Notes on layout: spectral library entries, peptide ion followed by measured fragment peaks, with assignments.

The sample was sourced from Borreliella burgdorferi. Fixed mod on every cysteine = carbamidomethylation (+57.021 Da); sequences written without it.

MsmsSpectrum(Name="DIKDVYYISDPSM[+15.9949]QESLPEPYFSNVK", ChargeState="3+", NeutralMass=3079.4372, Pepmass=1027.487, x=np.array([1080.537, 854.442, 1280.653, 992.834, 1212.579, 897.437, 1010.519, 447.257, 1193.621, 129.102, 571.309, 589.230, 594.325, 227.103, 734.373, 472.241, 782.409, 460.187, 935.440, 669.326, 506.262, 983.491, 708.337, 199.108, 136.076, 1410.695, 1409.690, 934.430, 1063.520, 791.288, 984.478, 378.167, 757.388, 178.212, 343.198, 1097.550, 427.725, 360.224, 543.314, 261.124]), ab=np.array([100, 55, 17, 13, 13, 12, 12, 11, 10, 10, 10, 10, 9, 9, 9, 9, 8, 8, 8, 7, 7, 7, 7, 7, 7, 6, 6, 5, 5, 5, 5, 5, 4, 4, 4, 4, 4, 4, 4, 4]), assignment=["y9", "y7", "y11", "", "b10", "b7", "b8", "y4", "y10", "y1-H2O", "b5", "int PSM[+15.9949]QE", "y5", "int PE", "b6", "b4", "", "int PSM[+15.9949]Q", "", "", "int KDVY", "y8", "int PYFSNV", "int PE-CO", "immonium Y", "y12 13C", "y12", "", "y9-NH3", "", "y8 13C", "int DVY", "y6", "", "y3-NH3", "b9", "y7 2+", "y3", "a5", "int PY"])
Probability: 99%

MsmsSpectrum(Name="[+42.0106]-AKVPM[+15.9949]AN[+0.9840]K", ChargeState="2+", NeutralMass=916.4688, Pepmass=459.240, x=np.array([86.097, 577.263, 185.165, 688.298, 129.102, 687.312, 216.123, 101.071, 84.081, 147.113, 213.160, 344.159, 84.045, 463.184, 120.081, 480.210, 130.086, 231.113, 131.118, 262.140, 431.157, 643.368, 258.145, 316.130, 494.758, 110.071, 705.322, 276.156, 642.366, 136.076, 641.364, 242.150, 818.406, 208.108, 102.055, 559.215, 803.396, 542.295, 647.338, 427.162]), ab=np.array([100, 69, 69, 55, 35, 30, 27, 23, 18, 17, 16, 13, 13, 13, 12, 12, 10, 10, 9, 9, 8, 7, 7, 7, 7, 6, 6, 6, 6, 5, 5, 5, 5, 5, 5, 5, 5, 5, 5, 4]), assignment=["", "y5", "", "", "y1-H2O", "", "", "", "immonium K-NH3", "y1", "", "int VPM[+15.9949]", "", "y4-NH3", "", "y4", "y1-NH3", "", "", "y2", "int PM[+15.9949]AN[+0.9840]", "", "", "int PM[+15.9949]A", "", "", "", "", "", "", "", "b2", "", "", "", "", "", "", "", ""])
Probability: 99%

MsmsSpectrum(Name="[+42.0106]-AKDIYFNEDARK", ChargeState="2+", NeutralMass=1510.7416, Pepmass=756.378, x=np.array([129.102, 244.166, 1042.498, 357.178, 1270.607, 126.091, 879.435, 110.071, 242.150, 147.113, 1155.582, 374.252, 732.365, 560.277, 993.466, 200.140, 136.076, 178.208, 226.155, 914.402, 213.087, 120.081, 922.427, 1142.511, 130.086, 286.140, 357.251, 595.795, 886.416, 658.270, 751.339, 246.157, 1262.567, 199.108, 631.788, 1253.578, 1149.556, 1014.510, 225.124, 442.267]), ab=np.array([100, 41, 41, 36, 32, 28, 26, 22, 17, 15, 14, 14, 12, 11, 11, 10, 10, 9, 9, 9, 8, 8, 8, 7, 7, 7, 7, 6, 6, 6, 5, 5, 5, 5, 5, 5, 4, 4, 4, 4]), assignment=["y1-H2O", "", "y8", "b3", "y10", "", "y7", "", "b2", "y1", "y9", "y3", "y6", "", "", "", "immonium Y", "", "", "", "", "immonium F", "", "", "y1-NH3", "", "", "", "", "", "", "", "", "", "", "y10-NH3", "", "", "b2-NH3", ""])
Probability: 99%